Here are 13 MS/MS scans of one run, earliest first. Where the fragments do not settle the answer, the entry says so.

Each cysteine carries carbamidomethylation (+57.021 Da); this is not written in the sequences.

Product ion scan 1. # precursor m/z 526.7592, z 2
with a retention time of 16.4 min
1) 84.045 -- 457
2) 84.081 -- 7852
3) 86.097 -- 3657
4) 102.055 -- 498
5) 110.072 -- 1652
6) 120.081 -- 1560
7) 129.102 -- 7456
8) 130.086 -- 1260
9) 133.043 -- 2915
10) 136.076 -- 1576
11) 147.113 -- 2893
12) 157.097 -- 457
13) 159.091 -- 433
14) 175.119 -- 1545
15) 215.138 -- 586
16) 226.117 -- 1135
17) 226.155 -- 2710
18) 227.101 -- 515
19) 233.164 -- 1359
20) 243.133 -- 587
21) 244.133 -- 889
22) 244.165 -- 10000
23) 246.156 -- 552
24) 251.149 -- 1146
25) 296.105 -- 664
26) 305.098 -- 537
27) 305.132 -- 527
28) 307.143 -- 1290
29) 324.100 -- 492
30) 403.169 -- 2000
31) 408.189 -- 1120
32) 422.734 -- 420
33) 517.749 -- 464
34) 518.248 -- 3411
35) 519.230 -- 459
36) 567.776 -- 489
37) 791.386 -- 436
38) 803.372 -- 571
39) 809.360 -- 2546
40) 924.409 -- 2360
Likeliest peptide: KDYCLEPK
Certainty: 0.75
Observed mass: 1051.504 Da
Matched peaks:
imm(E-H2O): 84.045
imm(K-NH3): 84.081
imm(L/I): 86.097
imm(E): 102.055
y1-H2O: 129.102
y1-NH3: 130.086
imm(C(cam)): 133.043
imm(Y): 136.076
y1: 147.113
internal LE-CO: 215.138
b2-H2O: 226.117
y2-H2O: 226.155
b2-NH3: 227.101
internal LE: 243.133
b2: 244.133
y2: 244.165
internal YC-CO: 296.105
internal YC: 324.100
prec-H2O 2+: 517.749
prec-NH3 2+: 518.248
y6-H2O: 791.386
b6: 809.360
y7: 924.409

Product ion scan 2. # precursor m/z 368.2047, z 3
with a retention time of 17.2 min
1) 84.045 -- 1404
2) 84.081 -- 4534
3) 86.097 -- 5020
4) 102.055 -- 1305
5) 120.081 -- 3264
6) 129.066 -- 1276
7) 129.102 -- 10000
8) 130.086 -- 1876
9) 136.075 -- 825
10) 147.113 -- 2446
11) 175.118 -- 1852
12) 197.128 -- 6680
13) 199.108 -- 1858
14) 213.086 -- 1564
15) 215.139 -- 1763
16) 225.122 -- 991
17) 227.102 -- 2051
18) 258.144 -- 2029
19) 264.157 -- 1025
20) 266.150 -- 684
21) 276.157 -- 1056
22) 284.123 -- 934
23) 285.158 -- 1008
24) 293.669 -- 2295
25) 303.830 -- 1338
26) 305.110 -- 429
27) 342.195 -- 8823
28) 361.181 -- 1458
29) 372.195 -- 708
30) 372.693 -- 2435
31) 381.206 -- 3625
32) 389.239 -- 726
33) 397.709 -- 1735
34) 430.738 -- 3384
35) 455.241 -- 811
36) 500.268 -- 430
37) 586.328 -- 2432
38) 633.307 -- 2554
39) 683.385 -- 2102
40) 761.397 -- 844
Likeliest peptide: EIVKDEIEK
Certainty: 0.95
Matched intensity: 51%
Bond coverage: 6 of 8
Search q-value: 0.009
From protein: Titin (PSYICH_LOCUS13790, A0A9P0D7V0)
Observed mass: 1101.592 Da
Order taken from the database: E1-I2, D5-E6
Matched peaks:
imm(E-H2O): 84.045
imm(K-NH3): 84.081
imm(L/I): 86.097
a1: 102.055
y1-H2O: 129.102
y1-NH3: 130.086
y1: 147.113
a2: 215.139
b2-H2O: 225.122
y2-H2O: 258.144
y2: 276.157
y6-H2O 2+: 372.195
y6-NH3 2+: 372.693
y6 2+: 381.206
y3: 389.239
y7 2+: 430.738
y4-H2O: 500.268
y5: 633.307
y6: 761.397

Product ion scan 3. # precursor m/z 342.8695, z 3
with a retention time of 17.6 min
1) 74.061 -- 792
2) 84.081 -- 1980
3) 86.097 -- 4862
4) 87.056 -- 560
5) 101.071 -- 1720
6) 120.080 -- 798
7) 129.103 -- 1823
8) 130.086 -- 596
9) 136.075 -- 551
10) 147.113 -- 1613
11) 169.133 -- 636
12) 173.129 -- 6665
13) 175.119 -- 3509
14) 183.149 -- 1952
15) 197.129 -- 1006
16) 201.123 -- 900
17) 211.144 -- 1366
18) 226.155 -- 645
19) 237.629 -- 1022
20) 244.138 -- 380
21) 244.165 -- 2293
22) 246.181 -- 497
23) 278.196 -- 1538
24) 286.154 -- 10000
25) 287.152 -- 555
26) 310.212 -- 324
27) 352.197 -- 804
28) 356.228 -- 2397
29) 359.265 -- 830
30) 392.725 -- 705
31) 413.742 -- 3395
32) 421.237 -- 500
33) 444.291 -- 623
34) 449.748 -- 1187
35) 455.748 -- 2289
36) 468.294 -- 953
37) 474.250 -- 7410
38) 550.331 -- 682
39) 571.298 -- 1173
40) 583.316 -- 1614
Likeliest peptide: SLDTRPLPK
Certainty: 0.80
Observed mass: 1025.587 Da
Matched peaks:
y1 2+: 74.061
imm(K-NH3): 84.081
imm(L/I): 86.097
y1-H2O: 129.103
y1-NH3: 130.086
y1: 147.113
a2: 173.129
b2: 201.123
y2-H2O: 226.155
y2: 244.165
b5 2+: 287.152
y6 2+: 356.228
y7 2+: 413.742
internal TRPL: 468.294

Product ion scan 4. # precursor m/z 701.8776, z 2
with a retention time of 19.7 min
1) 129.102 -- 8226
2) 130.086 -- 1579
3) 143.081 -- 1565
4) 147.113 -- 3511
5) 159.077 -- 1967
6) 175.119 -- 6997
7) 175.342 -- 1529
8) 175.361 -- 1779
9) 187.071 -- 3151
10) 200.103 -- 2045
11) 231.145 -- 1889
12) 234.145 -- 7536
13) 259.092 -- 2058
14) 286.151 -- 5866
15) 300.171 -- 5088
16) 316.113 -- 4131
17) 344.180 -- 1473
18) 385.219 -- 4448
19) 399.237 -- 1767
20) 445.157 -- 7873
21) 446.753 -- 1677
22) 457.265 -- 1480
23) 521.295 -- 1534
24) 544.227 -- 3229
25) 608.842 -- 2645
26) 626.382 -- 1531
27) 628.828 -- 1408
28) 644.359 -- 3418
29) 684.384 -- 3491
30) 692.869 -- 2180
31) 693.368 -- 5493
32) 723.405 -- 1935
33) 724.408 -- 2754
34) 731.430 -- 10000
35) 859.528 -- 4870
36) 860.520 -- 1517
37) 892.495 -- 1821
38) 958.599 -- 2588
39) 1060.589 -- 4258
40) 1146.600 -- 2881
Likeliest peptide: DAEEVKPISTVSK
Certainty: 0.99
Matched intensity: 57%
Bond coverage: 9 of 12
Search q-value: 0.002
From protein: Icarapin-like (PSYICH_LOCUS4797, A0A9P0CR98)
Observed mass: 1401.741 Da
Order taken from the database: P7-I8, S9-V11
Matched peaks:
y1-H2O: 129.102
y1-NH3: 130.086
y1: 147.113
a2: 159.077
b2: 187.071
y2: 234.145
internal EE: 259.092
b3: 316.113
b4: 445.157
y5: 521.295
b5: 544.227
y11 2+: 608.842
b12 2+: 628.828
y12 2+: 644.359
prec-H2O 2+: 692.869
prec-NH3 2+: 693.368
y7: 731.430
y8: 859.528
y9: 958.599

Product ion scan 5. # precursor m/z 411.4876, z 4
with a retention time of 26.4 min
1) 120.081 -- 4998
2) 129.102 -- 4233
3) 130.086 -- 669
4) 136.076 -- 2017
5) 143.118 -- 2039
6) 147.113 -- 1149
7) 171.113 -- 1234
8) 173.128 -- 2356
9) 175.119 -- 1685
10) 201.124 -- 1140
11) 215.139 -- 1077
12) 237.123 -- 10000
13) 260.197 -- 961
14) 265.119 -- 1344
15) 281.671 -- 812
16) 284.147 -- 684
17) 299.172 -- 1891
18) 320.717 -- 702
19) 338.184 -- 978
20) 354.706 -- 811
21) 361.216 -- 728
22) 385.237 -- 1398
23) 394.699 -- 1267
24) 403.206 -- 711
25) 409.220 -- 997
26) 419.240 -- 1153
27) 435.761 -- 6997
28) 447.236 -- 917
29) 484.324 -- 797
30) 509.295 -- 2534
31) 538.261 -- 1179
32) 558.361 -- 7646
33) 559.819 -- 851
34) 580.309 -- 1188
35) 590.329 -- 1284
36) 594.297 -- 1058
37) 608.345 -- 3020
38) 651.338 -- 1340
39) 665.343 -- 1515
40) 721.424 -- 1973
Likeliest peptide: EGIKPTFTERPVIR
Certainty: 0.99
Matched intensity: 30%
Bond coverage: 8 of 13
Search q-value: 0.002
From protein: non-specific serine/threonine protein kinase (PSYICH_LOCUS4557, A0A9P0CR31)
Observed mass: 1641.921 Da
Order taken from the database: E1-K4, P11-I13
Matched peaks:
imm(F): 120.081
y1: 175.119
y5 2+: 320.717
y6 2+: 385.237
y7 2+: 435.761
y4: 484.324
y8 2+: 509.295
y9 2+: 559.819
b10 2+: 580.309
y10 2+: 608.345

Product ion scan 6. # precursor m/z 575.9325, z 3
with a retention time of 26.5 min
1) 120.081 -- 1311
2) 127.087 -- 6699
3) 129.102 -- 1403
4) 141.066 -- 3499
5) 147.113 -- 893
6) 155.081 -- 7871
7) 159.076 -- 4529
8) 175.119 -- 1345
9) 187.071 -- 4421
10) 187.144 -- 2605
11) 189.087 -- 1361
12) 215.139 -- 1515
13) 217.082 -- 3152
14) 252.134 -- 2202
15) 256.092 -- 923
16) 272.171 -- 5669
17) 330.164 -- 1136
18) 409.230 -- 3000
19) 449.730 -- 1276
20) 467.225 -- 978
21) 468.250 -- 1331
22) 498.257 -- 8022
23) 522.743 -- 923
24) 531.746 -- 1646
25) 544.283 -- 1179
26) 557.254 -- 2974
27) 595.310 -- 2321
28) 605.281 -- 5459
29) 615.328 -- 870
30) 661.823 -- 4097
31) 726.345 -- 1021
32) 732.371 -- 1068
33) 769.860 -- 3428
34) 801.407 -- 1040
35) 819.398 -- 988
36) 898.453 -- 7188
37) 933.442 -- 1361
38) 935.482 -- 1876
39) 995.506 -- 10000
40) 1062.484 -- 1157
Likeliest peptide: unassigned
Observed mass: 1724.776 Da
A peptide near this m/z would explain some peaks: GESELFENSHWHPR (3+), giving y1 175.119, b2 187.071, y2 272.171, y3 409.230, y4 595.310, y5 732.371, y6 819.398, y7 933.442, y8 1062.484

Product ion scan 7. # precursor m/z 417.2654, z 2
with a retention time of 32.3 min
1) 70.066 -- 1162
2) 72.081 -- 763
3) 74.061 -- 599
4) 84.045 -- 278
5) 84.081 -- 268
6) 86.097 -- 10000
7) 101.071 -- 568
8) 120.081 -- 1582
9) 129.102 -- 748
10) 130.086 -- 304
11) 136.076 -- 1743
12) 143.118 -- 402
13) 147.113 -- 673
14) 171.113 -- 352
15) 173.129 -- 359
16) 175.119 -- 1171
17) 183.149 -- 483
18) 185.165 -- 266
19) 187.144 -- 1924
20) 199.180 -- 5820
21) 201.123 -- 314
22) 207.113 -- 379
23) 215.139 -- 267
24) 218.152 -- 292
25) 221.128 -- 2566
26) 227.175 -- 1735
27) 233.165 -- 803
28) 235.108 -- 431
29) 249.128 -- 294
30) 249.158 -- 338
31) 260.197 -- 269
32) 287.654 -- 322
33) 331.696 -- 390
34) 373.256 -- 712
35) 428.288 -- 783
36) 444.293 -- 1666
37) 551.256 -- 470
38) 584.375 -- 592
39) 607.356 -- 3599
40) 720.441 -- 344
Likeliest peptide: LLYAVVR
Certainty: 0.90
Matched intensity: 63%
Bond coverage: 5 of 6
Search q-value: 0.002
From protein: Malic enzyme (PSYICH_LOCUS3080, A0A9P0CL55)
Observed mass: 832.516 Da
Order taken from the database: none
Matched peaks:
imm(V): 72.081
imm(L/I): 86.097
imm(Y): 136.076
internal AV-CO: 143.118
internal AV: 171.113
y1: 175.119
a2: 199.180
internal YA-CO: 207.113
b2: 227.175
internal YA: 235.108
y3: 373.256
y4: 444.293
y5: 607.356
y6: 720.441

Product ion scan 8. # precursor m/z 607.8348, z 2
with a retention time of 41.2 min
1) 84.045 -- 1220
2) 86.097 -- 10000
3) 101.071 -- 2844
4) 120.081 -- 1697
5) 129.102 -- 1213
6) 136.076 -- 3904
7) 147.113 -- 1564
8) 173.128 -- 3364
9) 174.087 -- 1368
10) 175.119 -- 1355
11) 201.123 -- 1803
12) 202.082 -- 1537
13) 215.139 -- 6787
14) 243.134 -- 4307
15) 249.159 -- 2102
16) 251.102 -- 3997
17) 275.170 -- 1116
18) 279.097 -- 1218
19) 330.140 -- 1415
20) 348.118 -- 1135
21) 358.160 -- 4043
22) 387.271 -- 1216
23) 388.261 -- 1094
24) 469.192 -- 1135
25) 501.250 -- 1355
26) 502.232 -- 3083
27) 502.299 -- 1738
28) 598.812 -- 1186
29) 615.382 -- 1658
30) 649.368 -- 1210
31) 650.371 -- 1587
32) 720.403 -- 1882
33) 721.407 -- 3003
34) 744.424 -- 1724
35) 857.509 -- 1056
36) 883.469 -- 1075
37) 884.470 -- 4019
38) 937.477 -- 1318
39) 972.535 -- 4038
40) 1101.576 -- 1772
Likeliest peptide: LEDQIDLLQK
Certainty: 0.95
Matched intensity: 44%
Bond coverage: 5 of 9
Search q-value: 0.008
From protein: ZP domain-containing protein (PSYICH_LOCUS14053, A0A9P0GM36)
Observed mass: 1213.655 Da
Order taken from the database: Q4-L8
Matched peaks:
imm(E-H2O): 84.045
imm(L/I): 86.097
imm(Q): 101.071
y1-H2O: 129.102
y1: 147.113
a2: 215.139
b2: 243.134
y2: 275.170
b3: 358.160
b4-NH3: 469.192
y7: 857.509
y8: 972.535
y9: 1101.576

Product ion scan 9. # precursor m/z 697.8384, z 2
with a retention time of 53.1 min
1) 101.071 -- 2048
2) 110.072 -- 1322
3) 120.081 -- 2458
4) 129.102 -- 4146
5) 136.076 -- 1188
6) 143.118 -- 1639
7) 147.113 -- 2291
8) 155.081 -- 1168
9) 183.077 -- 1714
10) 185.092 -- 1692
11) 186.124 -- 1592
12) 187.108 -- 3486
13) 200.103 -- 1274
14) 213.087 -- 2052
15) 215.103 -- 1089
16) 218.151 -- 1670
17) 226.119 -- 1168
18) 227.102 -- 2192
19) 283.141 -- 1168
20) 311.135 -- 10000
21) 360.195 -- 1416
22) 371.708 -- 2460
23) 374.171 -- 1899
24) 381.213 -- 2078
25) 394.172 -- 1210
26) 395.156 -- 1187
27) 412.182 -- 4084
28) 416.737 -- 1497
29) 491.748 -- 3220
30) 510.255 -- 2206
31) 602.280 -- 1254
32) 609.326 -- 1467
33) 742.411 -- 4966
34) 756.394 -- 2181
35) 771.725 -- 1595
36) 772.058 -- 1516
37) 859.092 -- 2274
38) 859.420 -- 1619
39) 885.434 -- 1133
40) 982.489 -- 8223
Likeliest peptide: unknown
Observed mass: 1393.662 Da

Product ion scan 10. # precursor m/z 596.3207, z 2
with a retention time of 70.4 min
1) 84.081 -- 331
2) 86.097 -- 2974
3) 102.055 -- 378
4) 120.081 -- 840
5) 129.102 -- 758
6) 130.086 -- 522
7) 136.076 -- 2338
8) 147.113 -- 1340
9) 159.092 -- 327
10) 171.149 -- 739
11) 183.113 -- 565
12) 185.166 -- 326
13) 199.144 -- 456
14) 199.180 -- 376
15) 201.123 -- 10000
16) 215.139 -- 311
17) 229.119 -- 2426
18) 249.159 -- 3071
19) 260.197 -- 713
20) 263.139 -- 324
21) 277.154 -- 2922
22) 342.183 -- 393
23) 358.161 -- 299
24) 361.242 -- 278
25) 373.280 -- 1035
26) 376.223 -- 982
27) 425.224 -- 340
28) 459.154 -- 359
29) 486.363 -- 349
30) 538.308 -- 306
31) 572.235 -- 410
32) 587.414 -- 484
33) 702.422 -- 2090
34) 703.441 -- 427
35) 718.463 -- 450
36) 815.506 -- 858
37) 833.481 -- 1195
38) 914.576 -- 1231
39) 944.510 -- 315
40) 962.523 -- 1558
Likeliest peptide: not identified
Observed mass: 1190.627 Da
A peptide near this m/z would explain some peaks: IYVLPMLTIK (2+), giving y1 147.113, y2 260.197, b2 277.154, y3 361.242, b3 376.223, y6 702.422, y7 815.506, y8 914.576

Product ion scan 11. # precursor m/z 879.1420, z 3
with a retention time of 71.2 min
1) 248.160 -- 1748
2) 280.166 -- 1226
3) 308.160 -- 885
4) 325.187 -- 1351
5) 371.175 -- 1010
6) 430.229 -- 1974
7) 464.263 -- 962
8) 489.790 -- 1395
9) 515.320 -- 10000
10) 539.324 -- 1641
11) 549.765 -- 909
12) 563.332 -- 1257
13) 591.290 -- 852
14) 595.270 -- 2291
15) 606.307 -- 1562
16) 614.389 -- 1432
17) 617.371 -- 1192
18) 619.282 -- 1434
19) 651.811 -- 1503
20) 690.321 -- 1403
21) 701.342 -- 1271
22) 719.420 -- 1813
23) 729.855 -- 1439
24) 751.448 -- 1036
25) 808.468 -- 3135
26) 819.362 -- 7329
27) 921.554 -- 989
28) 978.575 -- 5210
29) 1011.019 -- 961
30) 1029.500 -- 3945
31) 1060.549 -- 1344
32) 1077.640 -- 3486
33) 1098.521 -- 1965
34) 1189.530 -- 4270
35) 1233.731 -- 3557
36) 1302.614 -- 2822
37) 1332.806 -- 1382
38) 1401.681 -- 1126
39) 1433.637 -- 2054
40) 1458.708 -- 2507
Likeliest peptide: unidentified
Observed mass: 2634.404 Da

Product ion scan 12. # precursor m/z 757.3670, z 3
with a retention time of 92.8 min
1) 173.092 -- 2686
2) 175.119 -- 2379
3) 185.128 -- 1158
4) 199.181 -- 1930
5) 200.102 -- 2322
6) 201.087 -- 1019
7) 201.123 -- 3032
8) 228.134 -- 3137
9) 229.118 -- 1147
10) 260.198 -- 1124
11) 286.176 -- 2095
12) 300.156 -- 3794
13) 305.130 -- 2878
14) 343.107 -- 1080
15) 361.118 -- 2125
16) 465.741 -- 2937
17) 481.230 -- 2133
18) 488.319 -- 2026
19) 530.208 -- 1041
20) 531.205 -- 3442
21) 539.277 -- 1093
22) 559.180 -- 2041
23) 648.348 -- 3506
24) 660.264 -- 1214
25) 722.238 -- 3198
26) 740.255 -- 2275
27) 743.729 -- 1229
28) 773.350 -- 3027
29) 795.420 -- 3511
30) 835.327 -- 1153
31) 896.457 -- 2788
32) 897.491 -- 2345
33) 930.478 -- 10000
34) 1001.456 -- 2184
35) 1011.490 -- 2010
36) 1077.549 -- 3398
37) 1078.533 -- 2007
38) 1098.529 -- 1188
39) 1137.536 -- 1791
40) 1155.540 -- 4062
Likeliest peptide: [Acetyl]-GTCSEYIINIFPTIDEDLK
Certainty: 0.90
Matched intensity: 35%
Bond coverage: 6 of 18
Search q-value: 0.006
From protein: ATP-binding cassette sub-family F member 3 (PSYICH_LOCUS12089, A0A9P0GGI9)
Observed mass: 2269.079 Da
Order taken from the database: G1-T2, S4-Y6, I7-I10, P12-D17, L18-K19
Matched peaks:
a2: 173.092
b2: 201.087
y2: 260.198
b3-H2O: 343.107
b3: 361.118
y8 2+: 465.741
y9 2+: 539.277
b5-H2O: 559.180
b6-H2O: 722.238
b6: 740.255
b7-H2O: 835.327
y8: 930.478
y9: 1077.549
Probable co-eluting peptide: IAECVEAIDIGSDTFCSLIR (3+), giving y1 175.119, b2 185.128, y4 488.319, y5 648.348, b7 773.350, y6 795.420, b9 1001.456, y8 1011.490, y9 1098.529, y10 1155.540

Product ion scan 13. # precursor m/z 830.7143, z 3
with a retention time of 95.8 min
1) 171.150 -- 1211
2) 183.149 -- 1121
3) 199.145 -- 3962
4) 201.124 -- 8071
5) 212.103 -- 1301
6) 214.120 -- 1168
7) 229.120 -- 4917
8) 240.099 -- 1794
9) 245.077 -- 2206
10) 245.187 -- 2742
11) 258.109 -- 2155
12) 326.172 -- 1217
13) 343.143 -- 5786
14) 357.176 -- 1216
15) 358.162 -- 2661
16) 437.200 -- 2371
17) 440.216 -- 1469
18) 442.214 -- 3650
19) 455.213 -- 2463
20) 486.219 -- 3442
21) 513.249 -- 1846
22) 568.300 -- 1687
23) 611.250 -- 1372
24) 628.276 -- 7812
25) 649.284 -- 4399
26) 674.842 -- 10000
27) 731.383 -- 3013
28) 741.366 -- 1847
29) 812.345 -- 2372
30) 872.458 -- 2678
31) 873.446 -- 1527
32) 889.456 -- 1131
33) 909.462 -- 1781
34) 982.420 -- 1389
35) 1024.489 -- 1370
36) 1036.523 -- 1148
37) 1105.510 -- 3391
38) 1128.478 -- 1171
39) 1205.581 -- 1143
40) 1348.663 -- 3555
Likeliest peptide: not identified
Observed mass: 2489.121 Da

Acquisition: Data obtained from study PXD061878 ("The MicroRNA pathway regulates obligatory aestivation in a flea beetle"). The sample was prepared from Psylliodes chrysocephalus. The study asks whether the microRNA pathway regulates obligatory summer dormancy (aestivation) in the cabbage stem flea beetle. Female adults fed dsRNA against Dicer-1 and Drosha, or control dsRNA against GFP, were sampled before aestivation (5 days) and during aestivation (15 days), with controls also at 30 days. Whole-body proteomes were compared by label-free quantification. The digestion used trypsin. MS/MS on Q Exactive, fragmentation by HCD.